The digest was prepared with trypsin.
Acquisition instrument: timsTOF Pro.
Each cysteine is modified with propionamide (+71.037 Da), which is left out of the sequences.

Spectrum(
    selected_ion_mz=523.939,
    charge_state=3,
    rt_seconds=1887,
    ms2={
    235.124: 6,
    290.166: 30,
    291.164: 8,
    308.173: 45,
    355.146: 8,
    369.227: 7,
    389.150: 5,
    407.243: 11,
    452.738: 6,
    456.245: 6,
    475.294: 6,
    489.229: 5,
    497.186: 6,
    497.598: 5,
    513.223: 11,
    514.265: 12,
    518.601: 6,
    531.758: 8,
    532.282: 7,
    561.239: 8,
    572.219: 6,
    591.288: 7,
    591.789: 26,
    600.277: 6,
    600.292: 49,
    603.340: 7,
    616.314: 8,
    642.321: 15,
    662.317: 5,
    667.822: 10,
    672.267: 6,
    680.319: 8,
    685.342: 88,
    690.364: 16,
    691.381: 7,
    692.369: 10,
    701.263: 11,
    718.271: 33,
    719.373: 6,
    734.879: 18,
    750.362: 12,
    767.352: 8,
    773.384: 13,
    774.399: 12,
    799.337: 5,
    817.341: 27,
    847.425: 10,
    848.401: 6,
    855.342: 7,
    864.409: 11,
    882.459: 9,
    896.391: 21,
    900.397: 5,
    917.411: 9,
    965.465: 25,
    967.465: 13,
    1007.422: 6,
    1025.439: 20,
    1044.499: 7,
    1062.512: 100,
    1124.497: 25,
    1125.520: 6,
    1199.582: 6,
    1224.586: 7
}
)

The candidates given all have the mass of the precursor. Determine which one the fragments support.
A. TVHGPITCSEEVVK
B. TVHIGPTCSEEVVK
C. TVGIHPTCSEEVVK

C, that is, TVGIHPTCSEEVVK. Totals of matched b and y ions: 7 for A, 9 for B and 11 for C.

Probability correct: 99%
Fragment assignments: 603.34 [y5] | 690.36 [y6] | 864.41 [y7] | 965.47 [y8] | 1062.51 [y9] | 531.76 [y9^2+] | 1199.58 [y10] | 600.29 [y10^2+] | 685.34 [y12^2+] | 734.88 [y13^2+] | 967.47 [b9] | 1044.50 [y9-H2O] | 591.29 [y10-H2O^2+] | 308.17 [int(GIH)] | 407.24 [int(VGIH)] | 718.27 [int(PTCSEE)]